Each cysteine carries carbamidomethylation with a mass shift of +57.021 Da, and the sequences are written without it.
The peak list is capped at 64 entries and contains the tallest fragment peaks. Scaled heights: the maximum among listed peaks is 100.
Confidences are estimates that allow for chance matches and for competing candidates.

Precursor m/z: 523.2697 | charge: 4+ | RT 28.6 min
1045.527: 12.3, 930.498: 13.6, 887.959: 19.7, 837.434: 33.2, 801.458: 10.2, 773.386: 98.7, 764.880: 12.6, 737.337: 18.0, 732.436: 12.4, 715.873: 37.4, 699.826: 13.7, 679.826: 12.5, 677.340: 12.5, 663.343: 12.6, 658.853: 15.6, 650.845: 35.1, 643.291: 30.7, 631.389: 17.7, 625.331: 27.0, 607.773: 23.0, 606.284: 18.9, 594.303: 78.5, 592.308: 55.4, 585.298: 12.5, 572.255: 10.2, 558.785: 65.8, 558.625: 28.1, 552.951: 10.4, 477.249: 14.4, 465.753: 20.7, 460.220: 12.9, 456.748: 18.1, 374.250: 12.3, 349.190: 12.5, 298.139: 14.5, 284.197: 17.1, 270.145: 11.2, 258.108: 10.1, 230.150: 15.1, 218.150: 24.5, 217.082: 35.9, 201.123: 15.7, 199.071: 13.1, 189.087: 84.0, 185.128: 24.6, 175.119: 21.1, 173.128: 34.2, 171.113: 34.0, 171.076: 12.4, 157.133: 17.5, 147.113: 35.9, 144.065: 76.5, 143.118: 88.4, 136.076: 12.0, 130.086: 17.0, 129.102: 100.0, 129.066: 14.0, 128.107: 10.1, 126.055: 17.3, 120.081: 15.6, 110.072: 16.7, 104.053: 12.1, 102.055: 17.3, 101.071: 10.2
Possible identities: {"DTVTKDNGIRPSSLEQMAK": "99%"}
Modified residues: none; Elemental formula: C86H148N26O32S; Precursor mass error: +1.1 ppm; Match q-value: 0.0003; From protein: Trifunctional enzyme subunit beta, mitochondrial (HADHB, P55084); Position in protein: 273-291; Species: Homo sapiens; Observed mass: 2089.050 Da; Order taken from the database: D1-T2, G8-E15
Explained peaks:
1045.527: 12.3 p^2, 930.498: 13.6 unassigned, 887.959: 19.7 y16^2, 837.434: 33.2 y15^2, 801.458: 10.2 unassigned, 773.386: 98.7 y14^2, 764.880: 12.6 y14-17^2, 737.337: 18.0 unassigned, 732.436: 12.4 unassigned, 715.873: 37.4 y13^2, 699.826: 13.7 unassigned, 679.826: 12.5 unassigned, 677.340: 12.5 b13-18^2, 663.343: 12.6 unassigned, 658.853: 15.6 y12^2, 650.845: 35.1 unassigned, 643.291: 30.7 b6-17, 631.389: 17.7 unassigned, 625.331: 27.0 y17^3, 607.773: 23.0 unassigned, 606.284: 18.9 unassigned, 594.303: 78.5 unassigned, 592.308: 55.4 y16^3, 585.298: 12.5 unassigned, 572.255: 10.2 unassigned, 558.785: 65.8 unassigned, 558.625: 28.1 y15^3, 552.951: 10.4 unassigned, 477.249: 14.4 y4, 465.753: 20.7 unassigned, 460.220: 12.9 y4-17, 456.748: 18.1 unassigned, 374.250: 12.3 unassigned, 349.190: 12.5 y3, 298.139: 14.5 b3-18, 284.197: 17.1 unassigned, 270.145: 11.2 unassigned, 258.108: 10.1 internal EQ, 230.150: 15.1 internal TK, 218.150: 24.5 y2, 217.082: 35.9 b2, 201.123: 15.7 y2-17, 199.071: 13.1 b2-18, 189.087: 84.0 a2, 185.128: 24.6 unassigned, 175.119: 21.1 unassigned, 173.128: 34.2 unassigned, 171.113: 34.0 internal GI, 171.076: 12.4 unassigned, 157.133: 17.5 unassigned, 147.113: 35.9 y1, 144.065: 76.5 unassigned, 143.118: 88.4 internal GI-28, 136.076: 12.0 unassigned, 130.086: 17.0 y1-17, 129.102: 100.0 y1-18, 129.066: 14.0 unassigned, 128.107: 10.1 unassigned, 126.055: 17.3 unassigned, 120.081: 15.6 unassigned, 110.072: 16.7 unassigned, 104.053: 12.1 imm(M), 102.055: 17.3 imm(E), 101.071: 10.2 imm(Q)

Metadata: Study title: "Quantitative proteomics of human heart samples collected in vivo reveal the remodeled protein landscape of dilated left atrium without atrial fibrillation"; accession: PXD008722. The sample was prepared from Homo sapiens. Sample details: material: right atrium biopsy; clinical group: mitral valve regurgitation; fraction: 6. The peptides result from digestion with trypsin. The spectra come from Q Exactive, and fragmentation was by HCD.